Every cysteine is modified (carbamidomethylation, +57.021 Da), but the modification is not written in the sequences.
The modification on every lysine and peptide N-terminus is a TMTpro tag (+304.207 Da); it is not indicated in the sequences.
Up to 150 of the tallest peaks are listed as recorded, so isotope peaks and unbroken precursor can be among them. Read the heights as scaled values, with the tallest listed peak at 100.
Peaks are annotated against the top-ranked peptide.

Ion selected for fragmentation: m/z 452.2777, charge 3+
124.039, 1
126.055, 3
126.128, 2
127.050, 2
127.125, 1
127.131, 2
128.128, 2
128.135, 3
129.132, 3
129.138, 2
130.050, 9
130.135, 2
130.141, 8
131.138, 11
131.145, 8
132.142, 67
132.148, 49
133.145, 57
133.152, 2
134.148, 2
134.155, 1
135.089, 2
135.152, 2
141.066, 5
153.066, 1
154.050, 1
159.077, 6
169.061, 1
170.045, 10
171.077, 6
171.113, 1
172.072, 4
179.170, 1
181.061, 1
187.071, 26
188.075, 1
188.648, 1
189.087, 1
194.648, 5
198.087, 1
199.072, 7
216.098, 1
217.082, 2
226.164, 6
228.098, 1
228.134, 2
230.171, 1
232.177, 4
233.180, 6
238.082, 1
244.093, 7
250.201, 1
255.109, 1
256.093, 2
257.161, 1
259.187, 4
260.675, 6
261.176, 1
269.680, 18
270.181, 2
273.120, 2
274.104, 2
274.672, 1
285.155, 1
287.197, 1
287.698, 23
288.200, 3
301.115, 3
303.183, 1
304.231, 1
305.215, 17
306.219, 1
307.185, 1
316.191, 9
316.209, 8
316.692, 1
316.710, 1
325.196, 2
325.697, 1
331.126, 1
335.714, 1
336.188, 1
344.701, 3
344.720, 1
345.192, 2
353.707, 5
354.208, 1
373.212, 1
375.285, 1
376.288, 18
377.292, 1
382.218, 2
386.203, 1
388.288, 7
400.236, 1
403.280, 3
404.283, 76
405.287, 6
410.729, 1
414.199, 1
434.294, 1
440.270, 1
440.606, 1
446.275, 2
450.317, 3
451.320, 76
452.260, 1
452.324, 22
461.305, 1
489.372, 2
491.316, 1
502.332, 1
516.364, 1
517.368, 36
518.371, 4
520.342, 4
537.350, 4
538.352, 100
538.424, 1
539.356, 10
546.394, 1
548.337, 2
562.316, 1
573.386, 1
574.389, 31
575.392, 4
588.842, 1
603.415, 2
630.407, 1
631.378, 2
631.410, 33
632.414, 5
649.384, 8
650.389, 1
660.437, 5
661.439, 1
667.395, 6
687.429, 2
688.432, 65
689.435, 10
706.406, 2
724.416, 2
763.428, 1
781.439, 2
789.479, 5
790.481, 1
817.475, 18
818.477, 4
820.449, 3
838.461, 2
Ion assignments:
  538.352 y2
  404.283 b1
  132.142 tag reporter
  688.432 b5
  133.145 tag reporter
  132.148 tag reporter
  517.368 b2
  631.410 b4
  574.389 b3
  187.071 int. GE
  817.475 b6
  269.680 y2++
  376.288 a1
  305.215 whole tag
  131.138 tag reporter
  689.435 b5 isotope
  539.356 y2 isotope
  130.141 tag reporter
  131.145 tag reporter
  649.384 y3-H2O
  244.093 int. GGE
  199.072 int. ES-H2O
  159.077 int. GE-CO
  667.395 y3
  226.164 y1++
  405.287 b1 isotope
  260.675 y2-H2O++
  353.707 y4-H2O++
  789.479 a6
  632.414 b4 isotope
  660.437 a5
  520.342 y2-H2O
  575.392 b3 isotope
  518.371 b2 isotope
  818.477 b6 isotope
  172.072 int. GGG
  301.115 int. GGGE
  820.449 y6-H2O
  129.132 tag reporter
  128.135 tag reporter
  724.416 y4
  130.135 tag reporter
  489.372 a2
  603.415 a4
  256.093 int. GES-H2O
  838.461 y6
  129.138 tag reporter
  128.128 tag reporter
  135.152 tag reporter
  706.406 y4-H2O
  325.196 y3-H2O++
  126.128 tag reporter
  382.218 y5-H2O++
  127.131 tag reporter
  134.148 tag reporter
  133.152 tag reporter
  228.134 int. LGG
  274.104 int. GES
  781.439 y5
  217.082 int. ES
  446.275 precursor-H2O+++
  270.181 y2++ isotope
  171.113 int. LG
  127.125 tag reporter
  377.292 a1 isotope
  763.428 y5-H2O
  790.481 a6 isotope
  650.389 y3-H2O isotope
  134.155 tag reporter
  410.729 y6-H2O++
  354.208 y4-H2O++ isotope
  661.439 a5 isotope
  306.219 whole tag isotope
  285.155 int. LGGG
  188.075 int. GE isotope
  169.061 int. GE-H2O
  331.126 int. GGES
  261.176 y2-H2O++ isotope
  546.394 a3
  189.087 int. ES-CO
  434.294 y1-NH3
  325.697 y3-H2O++ isotope
Best hit: VLGGGESK
How sure: almost certain
Runners-up: none
Theoretical neutral mass: 1353.8113 Da; Error: -0.0 ppm; Matched intensity: 76%; Backbone bonds with an ion: 7 of 7; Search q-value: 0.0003; Precursor neutral mass: 1353.811 Da; Termini: one end was not made by the enzyme

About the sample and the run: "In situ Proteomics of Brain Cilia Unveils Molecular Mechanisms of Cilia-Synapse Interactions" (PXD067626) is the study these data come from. The sample was prepared from Mus musculus. Conditions of this sample: extract: streptavidin-enriched biotinylated proteins; fraction: fraction 6. Proteolysis: trypsin. Fragmentation: HCD.